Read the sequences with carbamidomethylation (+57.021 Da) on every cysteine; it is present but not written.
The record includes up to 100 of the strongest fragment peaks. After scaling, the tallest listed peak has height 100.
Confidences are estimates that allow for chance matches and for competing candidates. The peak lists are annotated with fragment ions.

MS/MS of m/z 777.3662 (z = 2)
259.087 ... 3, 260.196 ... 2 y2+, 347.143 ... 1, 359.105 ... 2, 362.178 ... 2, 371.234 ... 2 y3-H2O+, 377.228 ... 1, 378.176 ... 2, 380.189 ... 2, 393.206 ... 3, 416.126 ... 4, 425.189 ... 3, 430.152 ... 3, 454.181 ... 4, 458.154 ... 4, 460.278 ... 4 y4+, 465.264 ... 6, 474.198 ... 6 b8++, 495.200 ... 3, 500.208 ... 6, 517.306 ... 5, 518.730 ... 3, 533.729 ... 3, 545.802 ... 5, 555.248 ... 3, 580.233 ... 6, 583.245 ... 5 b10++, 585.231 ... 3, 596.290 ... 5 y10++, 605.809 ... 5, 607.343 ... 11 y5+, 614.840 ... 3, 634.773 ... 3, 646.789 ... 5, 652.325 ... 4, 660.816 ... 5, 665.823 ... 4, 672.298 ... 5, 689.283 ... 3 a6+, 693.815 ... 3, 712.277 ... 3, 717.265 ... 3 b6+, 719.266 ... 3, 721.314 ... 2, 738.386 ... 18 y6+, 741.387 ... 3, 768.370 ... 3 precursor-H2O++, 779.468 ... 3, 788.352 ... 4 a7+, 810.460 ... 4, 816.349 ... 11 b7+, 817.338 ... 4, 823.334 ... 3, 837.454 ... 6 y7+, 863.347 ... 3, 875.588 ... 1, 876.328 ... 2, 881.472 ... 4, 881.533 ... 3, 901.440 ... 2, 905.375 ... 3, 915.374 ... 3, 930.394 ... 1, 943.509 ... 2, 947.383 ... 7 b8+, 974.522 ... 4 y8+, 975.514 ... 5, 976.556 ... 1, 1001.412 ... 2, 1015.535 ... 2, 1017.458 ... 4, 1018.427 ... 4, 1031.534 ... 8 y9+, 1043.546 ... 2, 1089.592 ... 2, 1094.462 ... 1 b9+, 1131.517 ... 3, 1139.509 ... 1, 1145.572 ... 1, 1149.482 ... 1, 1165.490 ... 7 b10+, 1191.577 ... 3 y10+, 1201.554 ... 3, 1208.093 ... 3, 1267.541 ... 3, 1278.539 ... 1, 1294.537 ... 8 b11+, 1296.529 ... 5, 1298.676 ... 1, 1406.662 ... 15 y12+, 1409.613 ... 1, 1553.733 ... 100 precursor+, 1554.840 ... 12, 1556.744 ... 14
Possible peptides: {"FSQCGHVMFAEIK": "99%"}
Modifications: only the fixed ones; Calculated mass: 1552.7167 Da; Error: +0.8 ppm; Measured neutral mass: 1552.718 Da

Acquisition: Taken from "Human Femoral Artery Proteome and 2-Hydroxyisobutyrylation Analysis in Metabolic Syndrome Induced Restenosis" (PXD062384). In terms of species, the sample is from Homo sapiens. Digested with trypsin. Acquired on timsTOF Pro. Multiply charged fragments may be listed at their singly charged m/z, since the data were charge-deconvoluted.